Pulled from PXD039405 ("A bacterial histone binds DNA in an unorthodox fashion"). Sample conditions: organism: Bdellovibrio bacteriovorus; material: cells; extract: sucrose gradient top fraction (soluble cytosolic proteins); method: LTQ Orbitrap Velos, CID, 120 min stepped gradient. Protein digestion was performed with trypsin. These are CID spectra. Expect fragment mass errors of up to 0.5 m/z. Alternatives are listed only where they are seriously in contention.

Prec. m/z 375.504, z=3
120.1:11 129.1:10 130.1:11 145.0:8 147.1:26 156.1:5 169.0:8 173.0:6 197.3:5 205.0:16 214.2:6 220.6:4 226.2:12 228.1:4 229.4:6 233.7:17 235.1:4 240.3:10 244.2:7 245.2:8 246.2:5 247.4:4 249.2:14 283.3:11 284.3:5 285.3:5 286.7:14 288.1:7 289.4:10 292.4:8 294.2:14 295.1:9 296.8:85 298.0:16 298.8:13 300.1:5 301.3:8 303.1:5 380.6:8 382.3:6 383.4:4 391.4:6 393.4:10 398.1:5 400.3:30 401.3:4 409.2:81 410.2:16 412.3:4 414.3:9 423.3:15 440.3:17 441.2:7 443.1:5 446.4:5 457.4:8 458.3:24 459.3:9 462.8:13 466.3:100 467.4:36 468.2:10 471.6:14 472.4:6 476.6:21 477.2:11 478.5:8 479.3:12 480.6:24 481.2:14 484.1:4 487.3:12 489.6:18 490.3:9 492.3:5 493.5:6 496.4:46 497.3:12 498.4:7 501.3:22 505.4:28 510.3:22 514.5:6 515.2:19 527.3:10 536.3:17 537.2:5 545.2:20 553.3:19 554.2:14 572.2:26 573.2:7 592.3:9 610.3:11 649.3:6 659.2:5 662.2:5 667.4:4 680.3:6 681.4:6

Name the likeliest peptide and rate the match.
DGREGGSGFDK (confidence 0.99)

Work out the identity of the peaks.
120.1 [imm. F], 129.1 [y1-H2O], 130.1 [y1-NH3], 145.0 [a2], 147.1 [y1], 173.0 [b2], 286.7 [b6 2+], 296.8 [y6-H2O 2+], 409.2 [y3], 410.2 [y3 iso1], 466.3 [y4], 467.4 [y4 iso1], 496.4 [y10-H2O 2+], 505.4 [y10 2+], 515.2 [b5], 553.3 [y5], 572.2 [b6], 573.2 [b6 iso1], 610.3 [y6], 659.2 [b7], 667.4 [y7]

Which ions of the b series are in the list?
b2, b5, b6 and b7.

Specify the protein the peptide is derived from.
Type II secretion system core protein G (B9G79_10910, A0A1Z3N999, Bdellovibrio bacteriovorus), residues 118 to 128.

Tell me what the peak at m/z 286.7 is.
m/z 286.7 = b6 2+; the first 6 residues (DGREGG), charge 2+.

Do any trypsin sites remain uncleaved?
It contains 1, located after R3.